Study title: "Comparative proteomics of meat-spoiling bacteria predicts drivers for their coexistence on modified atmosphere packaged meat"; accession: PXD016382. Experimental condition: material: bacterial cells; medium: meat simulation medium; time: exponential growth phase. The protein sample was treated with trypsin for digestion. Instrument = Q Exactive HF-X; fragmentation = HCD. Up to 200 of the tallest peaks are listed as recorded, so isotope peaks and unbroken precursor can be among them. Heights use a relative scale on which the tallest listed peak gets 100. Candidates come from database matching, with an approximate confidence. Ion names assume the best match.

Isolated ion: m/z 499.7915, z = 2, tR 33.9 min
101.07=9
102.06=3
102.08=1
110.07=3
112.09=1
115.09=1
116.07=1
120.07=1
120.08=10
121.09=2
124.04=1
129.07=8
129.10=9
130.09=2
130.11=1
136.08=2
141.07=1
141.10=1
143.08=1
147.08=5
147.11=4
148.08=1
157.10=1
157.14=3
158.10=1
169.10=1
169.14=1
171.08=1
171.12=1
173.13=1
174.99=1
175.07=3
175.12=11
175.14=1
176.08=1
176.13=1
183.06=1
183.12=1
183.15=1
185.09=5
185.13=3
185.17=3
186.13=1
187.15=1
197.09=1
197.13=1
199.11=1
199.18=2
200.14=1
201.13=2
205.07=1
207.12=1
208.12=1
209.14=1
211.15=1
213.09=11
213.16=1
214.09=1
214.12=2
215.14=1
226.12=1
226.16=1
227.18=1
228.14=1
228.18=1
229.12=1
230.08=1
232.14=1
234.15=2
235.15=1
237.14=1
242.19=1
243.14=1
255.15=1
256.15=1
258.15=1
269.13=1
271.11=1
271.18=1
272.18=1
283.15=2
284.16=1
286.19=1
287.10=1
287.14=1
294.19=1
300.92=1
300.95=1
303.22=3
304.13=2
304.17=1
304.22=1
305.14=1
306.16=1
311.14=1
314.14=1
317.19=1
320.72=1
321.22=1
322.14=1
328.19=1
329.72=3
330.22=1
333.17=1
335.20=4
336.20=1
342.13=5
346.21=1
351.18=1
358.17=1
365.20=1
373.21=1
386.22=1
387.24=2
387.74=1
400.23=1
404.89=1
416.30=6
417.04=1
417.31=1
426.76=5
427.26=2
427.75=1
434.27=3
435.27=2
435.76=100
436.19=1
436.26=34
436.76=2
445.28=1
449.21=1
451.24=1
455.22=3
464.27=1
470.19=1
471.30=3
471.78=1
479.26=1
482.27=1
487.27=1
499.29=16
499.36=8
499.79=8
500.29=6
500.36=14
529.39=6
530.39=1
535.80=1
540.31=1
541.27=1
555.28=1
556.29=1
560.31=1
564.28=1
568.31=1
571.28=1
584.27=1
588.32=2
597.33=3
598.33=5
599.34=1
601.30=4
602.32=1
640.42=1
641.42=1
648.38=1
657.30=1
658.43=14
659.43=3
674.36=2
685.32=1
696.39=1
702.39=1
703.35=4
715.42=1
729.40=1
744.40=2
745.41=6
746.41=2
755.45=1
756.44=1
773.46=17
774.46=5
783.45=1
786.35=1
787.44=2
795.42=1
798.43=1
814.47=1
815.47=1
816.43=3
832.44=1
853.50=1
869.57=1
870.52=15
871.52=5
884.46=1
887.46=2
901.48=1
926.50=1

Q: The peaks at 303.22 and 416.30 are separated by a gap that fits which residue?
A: The residue mass of leucine or isoleucine (L/I) is 113.08, which matches the gap of 113.08.

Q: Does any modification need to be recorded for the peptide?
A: Modifications to report: none.

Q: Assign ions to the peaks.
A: 175.12 -> y1 +R, 303.22 -> y2 +K, 416.30 -> y3 +L, 529.39 -> y4 +L, 658.43 -> y5 +E, 329.72 -> y5^2, 773.46 -> y6 +D, 387.24 -> y6^2, 870.52 -> y7 +P, 435.76 -> y7^2, 129.07 -> b2 +GA, 226.12 -> b3 +P, 470.19 -> b5 +DE, 158.10 -> y1-17, 286.19 -> y2-17, 640.42 -> y5-18, 320.72 -> y5-18^2, 755.45 -> y6-18, 756.44 -> y6-17, 426.76 -> y7-18^2, 101.07 -> a2, 499.79 -> p^2, 141.10 -> internal-AP-28, 169.10 -> internal-AP, 185.09 -> internal-PD-28, 199.18 -> internal-LL-28, 213.09 -> internal-PD, 215.14 -> internal-EL-28, 227.18 -> internal-LL, 242.19 -> internal-LK, 243.14 -> internal-EL, 342.13 -> internal-PDE, 455.22 -> internal-PDEL, 568.31 -> internal-PDELL, 102.06 -> imm E, 112.09 -> imm R-17, 102.08 -> a2 13C, 176.13 -> y1 13C, 214.09 -> internal-PD 13C, 304.22 -> y2 13C, 321.22 -> y5-18^2 13C, 330.22 -> y5^2 13C, 387.74 -> y6^2 13C, 427.26 -> y7-18^2 13C, 436.26 -> y7^2 13C, 436.76 -> y7^2 13C2, 530.39 -> y4 13C, 659.43 -> y5 13C, 774.46 -> y6 13C, 871.52 -> y7 13C

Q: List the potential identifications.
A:
- GAPDELLKR | 99%
Probably mixed in: IAIDTTPNR/2 at m/z 500.78, with 185.13 -> b2, 386.22 -> y3, 487.27 -> y4, 588.32 -> y5, 703.35 -> y6, 816.43 -> y7, 887.46 -> y8